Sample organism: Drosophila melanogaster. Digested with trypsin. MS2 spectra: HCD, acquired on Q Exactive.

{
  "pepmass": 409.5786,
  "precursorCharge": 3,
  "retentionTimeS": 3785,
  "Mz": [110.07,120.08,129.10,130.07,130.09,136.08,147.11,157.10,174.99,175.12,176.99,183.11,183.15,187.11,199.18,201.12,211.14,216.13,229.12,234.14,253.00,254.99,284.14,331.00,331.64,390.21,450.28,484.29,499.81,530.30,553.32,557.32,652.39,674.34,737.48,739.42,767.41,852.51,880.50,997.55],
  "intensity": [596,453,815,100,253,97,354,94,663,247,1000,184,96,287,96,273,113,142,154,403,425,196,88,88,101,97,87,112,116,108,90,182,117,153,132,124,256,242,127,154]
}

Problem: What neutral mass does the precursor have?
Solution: 1225.714 Da, which is the difference m/z − 1.00728 multiplied by 3.

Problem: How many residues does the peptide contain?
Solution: 10 residues long.

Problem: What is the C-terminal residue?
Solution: K, lysine.

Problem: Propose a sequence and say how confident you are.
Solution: LDVLRPWISK - 0.99

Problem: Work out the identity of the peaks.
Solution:
y1	147.11
y2	234.14
y7++	450.28
y8++	499.81
y9++	557.32
b2	229.12
b7	880.50
y1-H2O	129.10
y1-NH3	130.09
y2-H2O	216.13
a2	201.12
a7	852.51
internal DVLR	484.29
internal LRPW	553.32

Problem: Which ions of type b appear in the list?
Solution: b2 and b7.